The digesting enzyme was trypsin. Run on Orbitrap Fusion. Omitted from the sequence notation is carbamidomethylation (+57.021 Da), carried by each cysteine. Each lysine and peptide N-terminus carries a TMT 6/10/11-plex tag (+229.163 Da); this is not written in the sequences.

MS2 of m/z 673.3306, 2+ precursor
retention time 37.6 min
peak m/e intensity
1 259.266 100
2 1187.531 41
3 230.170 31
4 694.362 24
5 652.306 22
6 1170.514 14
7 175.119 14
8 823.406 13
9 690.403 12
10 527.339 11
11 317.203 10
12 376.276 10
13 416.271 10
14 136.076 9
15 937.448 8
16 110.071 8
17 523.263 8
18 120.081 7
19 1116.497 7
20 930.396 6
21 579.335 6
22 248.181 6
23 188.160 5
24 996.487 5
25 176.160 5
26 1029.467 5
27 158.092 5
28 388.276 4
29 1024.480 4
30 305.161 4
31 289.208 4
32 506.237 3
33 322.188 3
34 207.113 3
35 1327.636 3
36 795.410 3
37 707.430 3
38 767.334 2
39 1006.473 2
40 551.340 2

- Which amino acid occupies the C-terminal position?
  R (arginine).

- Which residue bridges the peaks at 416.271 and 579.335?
  A gap of 163.064 fits tyrosine (Y), residue mass 163.063.

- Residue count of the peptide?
  It has 9 residues.

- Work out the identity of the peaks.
  120.081	Imm-F
136.076	Imm-Y
158.092	y1-NH3
175.119	y1
230.170	whole tag
289.208	a1
305.161	y2-NH3
317.203	b1
322.188	y2
388.276	a2
416.271	b2
506.237	y4-NH3
523.263	y4
551.340	a3
579.335	b3
652.306	y5
694.362	b4
767.334	y6
795.410	a5
823.406	b5
930.396	y7
937.448	b6
996.487	a7
1006.473	b7-H2O
1024.480	b7
1029.467	y8

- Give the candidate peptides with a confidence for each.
  SVYDENSFR
Estimated confidence: 99%

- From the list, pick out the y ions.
  y1, y2, y4, y5, y6, y7 and y8.

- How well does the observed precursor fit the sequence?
  The deviation from the calculated m/z of 673.3329 is -3.4 ppm.

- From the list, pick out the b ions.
  b1, b2, b3, b4, b5, b6 and b7.

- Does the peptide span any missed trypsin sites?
  Zero.